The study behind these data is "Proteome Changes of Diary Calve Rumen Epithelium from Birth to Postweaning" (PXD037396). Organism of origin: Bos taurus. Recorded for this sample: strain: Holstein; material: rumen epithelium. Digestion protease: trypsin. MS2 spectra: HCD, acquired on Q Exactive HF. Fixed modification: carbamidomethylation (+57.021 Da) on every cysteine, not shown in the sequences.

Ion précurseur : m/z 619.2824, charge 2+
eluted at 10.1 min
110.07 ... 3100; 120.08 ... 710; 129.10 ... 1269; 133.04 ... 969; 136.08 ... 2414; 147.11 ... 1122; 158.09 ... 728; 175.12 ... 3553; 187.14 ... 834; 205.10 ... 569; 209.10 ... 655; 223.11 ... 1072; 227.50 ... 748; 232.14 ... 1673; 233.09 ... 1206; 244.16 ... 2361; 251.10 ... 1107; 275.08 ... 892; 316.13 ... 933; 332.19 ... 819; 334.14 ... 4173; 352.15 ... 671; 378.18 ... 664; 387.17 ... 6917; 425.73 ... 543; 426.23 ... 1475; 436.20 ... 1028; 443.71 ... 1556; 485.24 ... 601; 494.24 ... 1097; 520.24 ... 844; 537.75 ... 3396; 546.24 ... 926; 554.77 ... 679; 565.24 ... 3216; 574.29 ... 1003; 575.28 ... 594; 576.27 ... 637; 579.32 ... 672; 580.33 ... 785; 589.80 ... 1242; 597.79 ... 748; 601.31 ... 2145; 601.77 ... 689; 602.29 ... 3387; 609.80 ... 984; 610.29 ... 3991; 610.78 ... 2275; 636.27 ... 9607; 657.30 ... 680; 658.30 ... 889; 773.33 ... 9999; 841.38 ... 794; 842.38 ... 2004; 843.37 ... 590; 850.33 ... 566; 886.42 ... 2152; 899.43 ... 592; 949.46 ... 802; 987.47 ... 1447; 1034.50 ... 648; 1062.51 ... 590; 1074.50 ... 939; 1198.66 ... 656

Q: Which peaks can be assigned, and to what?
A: imm. H (110.07), imm. C(cam) (133.04), imm. Y (136.08), y1-17 (158.09), y1 (175.12), internal-HA (209.10), a2 (223.11), b2-18 (233.09), b2 (251.10), b3-18 (334.14), b3 (352.15), y6^2+ (387.17), y3 (436.20), y7^2+ (443.71), y8-18^2+ (485.24), y8^2+ (494.24), y9^2+ (537.75), y4 (565.24), b5 (602.29), p-18^2+ (610.29), y5 (636.27), y6 (773.33), y7 (886.42), y8 (987.47), y9 (1074.50)

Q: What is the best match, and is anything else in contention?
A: YSTLHAECTR
Posterior probability: 99%
Not ruled out: nothing close

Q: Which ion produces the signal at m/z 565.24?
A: Peak m/z 565.24 -> y4: the last 4 residues (ECTR), charge 1+.

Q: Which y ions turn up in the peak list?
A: y1, y3, y4, y5, y6, y7, y8 and y9.

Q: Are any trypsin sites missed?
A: None were missed.

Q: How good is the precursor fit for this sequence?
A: With a calculated m/z of 619.2851, the error comes to -4.4 ppm.